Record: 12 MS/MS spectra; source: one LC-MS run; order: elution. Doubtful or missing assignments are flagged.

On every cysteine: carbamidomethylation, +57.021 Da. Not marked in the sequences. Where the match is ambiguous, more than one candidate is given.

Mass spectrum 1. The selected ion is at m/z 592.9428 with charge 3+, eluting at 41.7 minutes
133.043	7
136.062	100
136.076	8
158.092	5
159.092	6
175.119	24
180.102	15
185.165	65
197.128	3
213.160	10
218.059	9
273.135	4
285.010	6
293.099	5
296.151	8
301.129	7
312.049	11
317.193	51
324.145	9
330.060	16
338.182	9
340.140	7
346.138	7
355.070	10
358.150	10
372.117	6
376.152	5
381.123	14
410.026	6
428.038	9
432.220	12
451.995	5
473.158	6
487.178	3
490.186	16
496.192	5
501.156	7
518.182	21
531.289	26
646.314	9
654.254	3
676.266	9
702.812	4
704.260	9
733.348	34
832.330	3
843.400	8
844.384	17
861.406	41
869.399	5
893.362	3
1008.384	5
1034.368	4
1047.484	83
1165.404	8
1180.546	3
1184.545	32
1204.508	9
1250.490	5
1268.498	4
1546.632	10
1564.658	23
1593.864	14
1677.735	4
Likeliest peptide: VICGYHWQSDVDAAR (99%)
Error: +0.9 ppm
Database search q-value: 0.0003
Explained peaks: C(cam) immonium at 133.04 | Y immonium at 136.08 | y1-NH3 at 158.09 | W immonium at 159.09 | y1 at 175.12 | a2 at 185.17 | b2 at 213.16 | CG internal at 218.06 | YH-CO internal at 273.14 | HW-CO internal at 296.15 | YH internal at 301.13 | y3 at 317.19 | HW internal at 324.15 | GYH internal at 358.15 | CGY internal at 381.12 | y4 at 432.22 | CGYH internal at 518.18 | y5 at 531.29 | y6 at 646.31 | y12²⁺ at 702.81 | y7 at 733.35 | y8-H2O at 843.40 | y8-NH3 at 844.38 | y8 at 861.41 | y9 at 1047.48 | y10 at 1184.55 | y13 at 1564.66 | y14 at 1677.74

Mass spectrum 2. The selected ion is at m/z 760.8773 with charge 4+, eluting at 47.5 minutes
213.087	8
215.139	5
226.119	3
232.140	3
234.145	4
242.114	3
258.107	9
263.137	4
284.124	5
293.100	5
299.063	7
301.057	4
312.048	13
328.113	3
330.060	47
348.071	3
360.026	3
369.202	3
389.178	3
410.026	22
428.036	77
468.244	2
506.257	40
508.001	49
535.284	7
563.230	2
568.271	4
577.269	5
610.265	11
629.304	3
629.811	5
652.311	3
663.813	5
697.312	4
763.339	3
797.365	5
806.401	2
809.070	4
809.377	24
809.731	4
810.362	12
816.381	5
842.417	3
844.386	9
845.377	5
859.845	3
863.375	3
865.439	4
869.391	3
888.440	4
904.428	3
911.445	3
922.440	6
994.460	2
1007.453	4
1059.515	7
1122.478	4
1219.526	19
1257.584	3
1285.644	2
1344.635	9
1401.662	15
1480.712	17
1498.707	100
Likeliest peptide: ITPDNGALTFAGEAALPGSPTHISTDHHGR (90%)
Error: +0.1 ppm
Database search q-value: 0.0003
Explained peaks: b2 at 215.14 | y2 at 232.14 | PGS internal at 242.11 | AGE internal at 258.11 | y3 at 369.20 | y4 at 506.26 | PDNGAL internal at 568.27 | PGSPTH internal at 577.27 | y11²⁺ at 629.30 | y12-H2O²⁺ at 663.81 | y15²⁺ at 806.40 | y7 at 809.38 | b9-H2O at 865.44 | y8-H2O at 904.43 | y8 at 922.44 | y9 at 1059.52 | y11 at 1257.58 | y12 at 1344.64 | y13 at 1401.66 | y14-H2O at 1480.71 | y14 at 1498.71

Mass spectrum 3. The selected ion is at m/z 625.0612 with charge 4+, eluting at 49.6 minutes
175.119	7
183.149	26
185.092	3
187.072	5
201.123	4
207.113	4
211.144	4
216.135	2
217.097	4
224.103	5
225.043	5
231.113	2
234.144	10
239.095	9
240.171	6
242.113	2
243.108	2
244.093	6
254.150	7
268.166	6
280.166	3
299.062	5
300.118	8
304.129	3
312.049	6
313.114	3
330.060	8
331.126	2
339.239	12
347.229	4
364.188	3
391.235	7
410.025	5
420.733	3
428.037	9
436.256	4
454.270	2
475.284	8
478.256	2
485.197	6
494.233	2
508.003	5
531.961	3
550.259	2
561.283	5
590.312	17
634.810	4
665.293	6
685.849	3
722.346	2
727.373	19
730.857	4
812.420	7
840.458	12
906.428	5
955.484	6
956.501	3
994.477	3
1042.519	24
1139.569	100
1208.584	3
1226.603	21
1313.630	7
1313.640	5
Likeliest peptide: VGPISVGPSGGEFSSPSDLHDQLSK (99%)
Error: +1.0 ppm
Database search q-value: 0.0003
Explained peaks: PI-CO internal at 183.15 | PS internal at 185.09 | GE internal at 187.07 | IS internal at 201.12 | PI internal at 211.14 | y2-H2O at 216.14 | GPS-H2O internal at 224.10 | y2 at 234.14 | GPS internal at 242.11 | DQ internal at 244.09 | b3 at 254.15 | GPI internal at 268.17 | PSD internal at 300.12 | SGGE internal at 331.13 | y3 at 347.23 | y6²⁺ at 364.19 | y7²⁺ at 420.73 | b5-H2O at 436.26 | b5 at 454.27 | y4 at 475.28 | LHDQ internal at 494.23 | PSDLH internal at 550.26 | y10-H2O²⁺ at 561.28 | y5 at 590.31 | PSDLHD internal at 665.29 | y13-NH3²⁺ at 722.35 | y6 at 727.37 | y13²⁺ at 730.86 | y7 at 840.46 | y8 at 955.48 | y9 at 1042.52 | y10 at 1139.57 | y11-H2O at 1208.58 | y11 at 1226.60 | y12 at 1313.63

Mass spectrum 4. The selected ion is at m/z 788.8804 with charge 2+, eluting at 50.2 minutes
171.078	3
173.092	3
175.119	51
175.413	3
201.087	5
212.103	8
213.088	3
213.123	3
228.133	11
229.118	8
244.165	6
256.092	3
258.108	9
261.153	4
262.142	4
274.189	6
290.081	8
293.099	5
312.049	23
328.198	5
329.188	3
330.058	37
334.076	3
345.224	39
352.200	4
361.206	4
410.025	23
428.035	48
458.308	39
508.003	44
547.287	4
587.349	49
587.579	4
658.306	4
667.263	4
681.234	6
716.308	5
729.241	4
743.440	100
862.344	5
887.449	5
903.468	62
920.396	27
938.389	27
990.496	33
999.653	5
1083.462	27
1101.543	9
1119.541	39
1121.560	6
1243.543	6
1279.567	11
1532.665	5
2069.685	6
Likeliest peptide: LNTEDTVQEWVDK (90%)
Error: +2.9 ppm
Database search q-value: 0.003
Explained peaks: b2 at 228.13 | y2 at 262.14 | b3 at 329.19 | y3 at 361.21 | y4 at 547.29 | y7 at 903.47 | y9-H2O at 1101.54 | y9 at 1119.54

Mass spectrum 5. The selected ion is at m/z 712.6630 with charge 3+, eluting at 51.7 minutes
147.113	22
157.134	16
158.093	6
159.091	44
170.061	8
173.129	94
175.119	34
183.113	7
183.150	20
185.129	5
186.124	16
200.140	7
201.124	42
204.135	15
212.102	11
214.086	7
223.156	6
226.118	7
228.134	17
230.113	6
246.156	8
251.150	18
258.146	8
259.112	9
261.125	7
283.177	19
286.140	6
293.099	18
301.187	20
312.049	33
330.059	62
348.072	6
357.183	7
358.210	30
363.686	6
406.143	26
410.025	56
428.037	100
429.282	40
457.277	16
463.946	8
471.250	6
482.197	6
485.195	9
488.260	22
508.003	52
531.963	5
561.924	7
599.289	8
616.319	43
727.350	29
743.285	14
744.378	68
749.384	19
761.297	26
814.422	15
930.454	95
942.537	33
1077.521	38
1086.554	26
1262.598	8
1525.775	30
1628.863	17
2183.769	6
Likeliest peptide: QTASDEEINAFWQQNQAR (99%)
Error: +0.2 ppm
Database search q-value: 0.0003
Explained peaks: y1-NH3 at 158.09 | W immonium at 159.09 | y1 at 175.12 | b2-H2O at 212.10 | b2 at 230.11 | y2 at 246.16 | y3-NH3 at 357.18 | b5-H2O at 485.20 | y4 at 488.26 | y5-NH3 at 599.29 | y5 at 616.32 | y6-NH3 at 727.35 | b7-H2O at 743.29 | y6 at 744.38 | b7 at 761.30 | y7 at 930.45 | y8 at 1077.52 | y10 at 1262.60
Probably co-isolated: TVEFM[+15.9949]AAEGVSHLYEVGPGK [z=3] - y1 at 147.11 | b2 at 201.12 | y2 at 204.14 | y3 at 301.19 | y4 at 358.21 | y5 at 457.28 | y7 at 749.38 | y10 at 1086.55

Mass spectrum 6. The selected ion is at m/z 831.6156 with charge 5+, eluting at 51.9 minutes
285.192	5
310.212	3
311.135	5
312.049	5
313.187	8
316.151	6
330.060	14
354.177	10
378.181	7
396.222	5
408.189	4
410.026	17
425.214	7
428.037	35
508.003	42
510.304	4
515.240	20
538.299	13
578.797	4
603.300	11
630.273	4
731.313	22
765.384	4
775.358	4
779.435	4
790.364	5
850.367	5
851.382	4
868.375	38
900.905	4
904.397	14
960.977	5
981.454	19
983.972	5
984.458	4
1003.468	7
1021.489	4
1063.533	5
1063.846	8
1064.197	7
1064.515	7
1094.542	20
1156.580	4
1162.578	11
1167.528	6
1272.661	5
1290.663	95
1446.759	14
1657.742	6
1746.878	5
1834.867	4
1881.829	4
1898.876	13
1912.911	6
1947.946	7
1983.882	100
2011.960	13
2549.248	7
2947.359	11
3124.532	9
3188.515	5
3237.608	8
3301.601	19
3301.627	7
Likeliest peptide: TDVPQGAAILGAISGAHHVHQM[+15.9949]AEHYGVPVILHTDHCAK (90%)
Error: +1.0 ppm
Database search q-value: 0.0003
Explained peaks: PVI internal at 310.21 | GAAI internal at 313.19 | b3 at 316.15 | PQGA internal at 354.18 | y3 at 378.18 | PQGAA internal at 425.21 | y4 at 515.24 | PQGAAI internal at 538.30 | y5 at 630.27 | y6 at 731.31 | y7-H2O at 850.37 | y7 at 868.38 | y8 at 981.45 | y29³⁺ at 1063.53 | y9 at 1094.54 | y32³⁺ at 1162.58 | y11-H2O at 1272.66 | y11 at 1290.66 | y13 at 1446.76 | y15 at 1746.88 | y26 at 2947.36 | y29-CH4SO at 3124.53 | y29 at 3188.52 | y30-CH4SO at 3237.61 | y30 at 3301.60

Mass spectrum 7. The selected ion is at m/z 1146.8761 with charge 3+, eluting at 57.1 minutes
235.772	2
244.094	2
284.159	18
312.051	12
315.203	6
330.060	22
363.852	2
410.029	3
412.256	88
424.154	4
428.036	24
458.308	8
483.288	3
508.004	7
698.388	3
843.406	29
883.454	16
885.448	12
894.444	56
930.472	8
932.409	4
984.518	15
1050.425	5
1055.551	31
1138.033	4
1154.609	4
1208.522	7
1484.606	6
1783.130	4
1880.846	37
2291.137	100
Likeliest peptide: YEEEVDRESAFEM[+15.9949]LQQGVQVATGQQSAPPAK (90%)
Error: +0.6 ppm
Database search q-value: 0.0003
Explained peaks: y3 at 315.20 | y4 at 412.26 | FEM[+15.9949] internal at 424.15 | y5 at 483.29 | y7 at 698.39 | y9 at 883.45 | y10 at 984.52 | b8 at 1050.43 | y11 at 1055.55 | y12 at 1154.61 | b10 at 1208.52 | b12 at 1484.61

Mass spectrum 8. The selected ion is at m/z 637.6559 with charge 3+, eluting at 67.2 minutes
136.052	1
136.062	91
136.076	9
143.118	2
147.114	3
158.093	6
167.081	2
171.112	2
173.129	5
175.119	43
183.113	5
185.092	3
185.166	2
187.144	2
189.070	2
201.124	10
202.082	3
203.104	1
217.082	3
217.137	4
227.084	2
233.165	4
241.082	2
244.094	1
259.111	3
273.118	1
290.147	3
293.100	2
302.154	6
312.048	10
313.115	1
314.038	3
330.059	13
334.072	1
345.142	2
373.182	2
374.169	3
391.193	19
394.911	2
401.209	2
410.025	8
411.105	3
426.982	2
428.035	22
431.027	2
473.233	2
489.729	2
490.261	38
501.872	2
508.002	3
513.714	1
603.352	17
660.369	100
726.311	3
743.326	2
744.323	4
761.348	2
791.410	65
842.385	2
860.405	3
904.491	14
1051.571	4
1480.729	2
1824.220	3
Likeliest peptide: VTTENSEVFLMGLVTDR (99%)
Error: +0.2 ppm
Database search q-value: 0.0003
Explained peaks: GL-CO internal at 143.12 | y1-NH3 at 158.09 | GL internal at 171.11 | a2 at 173.13 | y1 at 175.12 | b2-H2O at 183.11 | TT-H2O internal at 185.09 | MG internal at 189.07 | b2 at 201.12 | NS internal at 202.08 | TT internal at 203.10 | SE internal at 217.08 | EN internal at 244.09 | y2-NH3 at 273.12 | y2 at 290.15 | LMG internal at 302.15 | TEN internal at 345.14 | y3-H2O at 373.18 | y3-NH3 at 374.17 | y3 at 391.19 | y4-NH3 at 473.23 | y4 at 490.26 | y5 at 603.35 | y6 at 660.37 | b7-H2O at 743.33 | y7 at 791.41 | b8-H2O at 842.39 | b8 at 860.41 | y8 at 904.49 | y9 at 1051.57 | y13 at 1480.73

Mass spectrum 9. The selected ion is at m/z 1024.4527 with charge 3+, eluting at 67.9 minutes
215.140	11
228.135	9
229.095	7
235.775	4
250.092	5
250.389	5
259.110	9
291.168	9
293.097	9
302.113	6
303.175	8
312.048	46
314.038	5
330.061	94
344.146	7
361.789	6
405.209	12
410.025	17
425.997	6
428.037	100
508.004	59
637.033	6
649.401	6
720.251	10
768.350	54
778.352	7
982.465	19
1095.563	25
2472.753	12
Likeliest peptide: LDDWDGDSDIDCEINGGVLTISFENGSK (55%)
Explained peaks: NGG internal at 229.10 | y3 at 291.17 | b3 at 344.15 | y4 at 405.21 | y7 at 768.35 | y9 at 982.47 | y10 at 1095.56

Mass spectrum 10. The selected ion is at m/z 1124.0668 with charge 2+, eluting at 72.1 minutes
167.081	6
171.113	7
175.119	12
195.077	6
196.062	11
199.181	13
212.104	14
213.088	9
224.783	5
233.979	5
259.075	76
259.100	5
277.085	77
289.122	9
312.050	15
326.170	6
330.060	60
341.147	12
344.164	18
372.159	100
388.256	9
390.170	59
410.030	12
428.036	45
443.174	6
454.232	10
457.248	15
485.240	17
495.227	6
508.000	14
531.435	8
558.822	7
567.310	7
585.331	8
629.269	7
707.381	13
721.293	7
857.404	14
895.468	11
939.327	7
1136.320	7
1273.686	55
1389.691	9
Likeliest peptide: EM[+15.9949]LIADGIDPNELLSTMAAVK (90%)
Error: +0.7 ppm
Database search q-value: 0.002
Explained peaks: GI internal at 171.11 | PN internal at 212.10 | b2-CH4SO at 213.09 | b2-H2O at 259.08 | b2 at 277.09 | b3-CH4SO at 326.17 | PNE internal at 341.15 | b3-H2O at 372.16 | y4 at 388.26 | b3 at 390.17 | PNEL internal at 454.23 | b4-H2O at 485.24 | PNELL internal at 567.31 | y7 at 707.38 | y12 at 1273.69

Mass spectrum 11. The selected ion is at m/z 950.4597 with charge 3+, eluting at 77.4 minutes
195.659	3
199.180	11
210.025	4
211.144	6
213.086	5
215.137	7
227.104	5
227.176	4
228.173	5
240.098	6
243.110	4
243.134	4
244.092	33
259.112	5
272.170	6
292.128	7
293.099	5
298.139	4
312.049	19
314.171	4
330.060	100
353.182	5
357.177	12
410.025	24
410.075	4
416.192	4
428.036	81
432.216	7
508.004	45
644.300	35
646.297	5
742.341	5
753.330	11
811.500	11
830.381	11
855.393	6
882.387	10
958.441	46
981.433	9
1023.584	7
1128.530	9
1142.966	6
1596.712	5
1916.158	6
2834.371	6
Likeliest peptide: DDPGPLFPWQQLAQQGIGAWPDEQR (90%)
Error: +0.1 ppm
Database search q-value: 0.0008
Explained peaks: y3 at 432.22 | y5 at 644.30 | b7 at 742.34 | y6 at 830.38 | y8 at 958.44 | y10 at 1128.53

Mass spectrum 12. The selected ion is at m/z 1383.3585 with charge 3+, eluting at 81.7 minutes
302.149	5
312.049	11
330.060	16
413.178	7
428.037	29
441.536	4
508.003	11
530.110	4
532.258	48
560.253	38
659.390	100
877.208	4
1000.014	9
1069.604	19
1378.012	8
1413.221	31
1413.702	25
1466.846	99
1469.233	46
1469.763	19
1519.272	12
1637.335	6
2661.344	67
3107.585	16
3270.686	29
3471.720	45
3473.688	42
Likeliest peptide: QFGPFVSDYAVIYGYSQQVSQAMDAGLRPVVDSVNAIR (60%)
Explained peaks: FGP internal at 302.15 | b4-NH3 at 413.18 | b5-NH3 at 560.25 | y6 at 659.39 | y19²⁺ at 1000.01 | y10 at 1069.60 | y14 at 1466.85 | y27²⁺ at 1469.23 | y25 at 2661.34 | y29 at 3107.59 | y30 at 3270.69 | b32-H2O at 3471.72

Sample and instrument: Runs appear to be phosphoproteomic analyses (HAMMOC phosphopeptide enrichment) of Klebsiella pneumoniae and a magA-related sample. Proteins were proteolysed with trypsin.